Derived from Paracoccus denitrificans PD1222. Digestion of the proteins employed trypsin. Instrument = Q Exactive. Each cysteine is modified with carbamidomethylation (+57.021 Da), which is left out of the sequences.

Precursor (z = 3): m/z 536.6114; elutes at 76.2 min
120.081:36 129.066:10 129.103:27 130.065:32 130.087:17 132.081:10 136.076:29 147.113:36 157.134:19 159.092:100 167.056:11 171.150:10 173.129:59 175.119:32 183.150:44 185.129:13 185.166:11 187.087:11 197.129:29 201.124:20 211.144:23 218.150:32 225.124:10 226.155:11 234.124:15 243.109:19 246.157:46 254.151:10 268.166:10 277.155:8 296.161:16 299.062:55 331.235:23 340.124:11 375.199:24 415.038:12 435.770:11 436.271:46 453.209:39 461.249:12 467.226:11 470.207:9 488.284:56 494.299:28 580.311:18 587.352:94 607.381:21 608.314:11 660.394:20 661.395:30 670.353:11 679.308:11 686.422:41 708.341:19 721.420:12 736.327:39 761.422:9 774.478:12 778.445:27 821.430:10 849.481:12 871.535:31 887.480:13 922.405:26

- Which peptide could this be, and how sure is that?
  HSDLPEGWVVIEAR - almost certain, 99%

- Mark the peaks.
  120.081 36 none
129.066 10 none
129.103 27 none
130.065 32 none
130.087 17 none
132.081 10 none
136.076 29 none
147.113 36 none
157.134 19 none
159.092 100 imm(W)
167.056 11 none
171.150 10 none
173.129 59 none
175.119 32 y1
183.150 44 none
185.129 13 none
185.166 11 none
187.087 11 none
197.129 29 none
201.124 20 none
211.144 23 none
218.150 32 none
225.124 10 none
226.155 11 none
234.124 15 none
243.109 19 none
246.157 46 y2
254.151 10 none
268.166 10 none
277.155 8 none
296.161 16 none
299.062 55 none
331.235 23 none
340.124 11 b3
375.199 24 y3
415.038 12 none
435.770 11 none
436.271 46 none
453.209 39 b4
461.249 12 none
467.226 11 none
470.207 9 internal PEGW
488.284 56 y4
494.299 28 none
580.311 18 none
587.352 94 y5
607.381 21 none
608.314 11 b11-H2O++
660.394 20 none
661.395 30 none
670.353 11 none
679.308 11 b6
686.422 41 y6
708.341 19 none
721.420 12 none
736.327 39 b7
761.422 9 none
774.478 12 none
778.445 27 none
821.430 10 none
849.481 12 none
871.535 31 none
887.480 13 none
922.405 26 b8

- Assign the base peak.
  Assignment for m/z 159.092: imm(W), i.e. the immonium ion of tryptophan.

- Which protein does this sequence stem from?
  UDP-N-acetylenolpyruvoylglucosamine reductase (murB, A1BAL1), residues 169 to 182.